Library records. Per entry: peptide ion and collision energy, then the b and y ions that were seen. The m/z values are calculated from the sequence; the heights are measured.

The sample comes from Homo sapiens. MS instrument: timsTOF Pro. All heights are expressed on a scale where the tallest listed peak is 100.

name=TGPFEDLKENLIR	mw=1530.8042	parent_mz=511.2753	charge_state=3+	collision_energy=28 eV
         m/z    INTENSITY   annotation
      288.20           74          y2+
      386.74           83         y6++
      401.29           65          y3+
      443.28           10         y7++
      500.79           73         y8++
      515.33           78          y4+
      565.31           91         y9++
      566.27           45        b10++
      638.85           93        y10++
      644.37           61          y5+
      687.37           69        y11++
      715.89          100        y12++
      772.47           75          y6+
     1000.58           67          y8+
     1129.62           48          y9+

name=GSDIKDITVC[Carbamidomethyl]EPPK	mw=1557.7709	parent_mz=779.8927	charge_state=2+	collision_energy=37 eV
         m/z    INTENSITY   annotation
      616.29           35          b6+
      630.29           13          y5+
      729.36           44          y6+
      830.43           36          b8+
      929.49          100          b9+
      943.49           41          y8+
     1058.52           11          y9+
     1186.61           24         y10+
     1218.57           14         b11+

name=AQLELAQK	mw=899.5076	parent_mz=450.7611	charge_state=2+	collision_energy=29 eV
         m/z    INTENSITY   annotation
      313.19           43          b3+
      442.23           68          b4+
      555.31           76          b5+
      588.34          100          y5+
      626.35           41          b6+
      701.42           67          y6+
      754.41           85          b7+